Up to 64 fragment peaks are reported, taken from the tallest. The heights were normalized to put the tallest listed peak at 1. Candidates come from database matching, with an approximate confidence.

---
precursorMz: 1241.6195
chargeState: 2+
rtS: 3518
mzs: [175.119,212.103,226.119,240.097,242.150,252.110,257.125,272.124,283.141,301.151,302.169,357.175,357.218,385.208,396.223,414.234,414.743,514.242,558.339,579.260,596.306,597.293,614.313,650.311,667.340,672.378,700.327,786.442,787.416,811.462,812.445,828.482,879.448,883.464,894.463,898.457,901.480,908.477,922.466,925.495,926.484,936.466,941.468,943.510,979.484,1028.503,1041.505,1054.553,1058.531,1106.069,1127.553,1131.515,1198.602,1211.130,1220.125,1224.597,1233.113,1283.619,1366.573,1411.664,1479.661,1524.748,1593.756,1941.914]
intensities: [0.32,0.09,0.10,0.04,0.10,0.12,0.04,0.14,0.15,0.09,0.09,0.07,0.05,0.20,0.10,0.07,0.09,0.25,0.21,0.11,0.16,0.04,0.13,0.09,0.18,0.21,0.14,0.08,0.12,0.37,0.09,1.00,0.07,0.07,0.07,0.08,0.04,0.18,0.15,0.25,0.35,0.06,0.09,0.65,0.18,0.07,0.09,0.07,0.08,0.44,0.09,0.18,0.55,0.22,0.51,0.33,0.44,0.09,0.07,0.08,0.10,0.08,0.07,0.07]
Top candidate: (+43.01)-IDLQTAQQLQNQDDNRGNIVR
Est. probability: 80%
Other contenders: something else (prob. 20%)
Observed mass: 2481.224 Da
Peaks accounted for: 175.119 = y1; 242.150 = internal LQ; 257.125 = internal QQ; 272.124 = b2; 283.141 = internal QTA-H2O; 301.151 = internal QTA; 357.175 = internal DLQ; 357.218 = a3; 385.208 = b3; 414.234 = internal LQTA; 558.339 = y5; 596.306 = b5-H2O; 597.293 = b5-NH3; 614.313 = b5; 667.340 = b6-H2O; 811.462 = y7-NH3; 828.482 = y7; 925.495 = y8-H2O; 926.484 = y8-NH3; 941.468 = b8; 943.510 = y8; 1041.505 = y9-NH3; 1054.553 = b9; 1058.531 = y9; 1106.069 = y19++; 1233.113 = p-NH3++; 1283.619 = y11-NH3; 1411.664 = y12-NH3; 1524.748 = y13-NH3

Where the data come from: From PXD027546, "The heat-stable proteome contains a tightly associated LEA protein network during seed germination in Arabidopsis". The specimen is from Arabidopsis thaliana. Protease used: trypsin. Acquired on Q Exactive HF with HCD.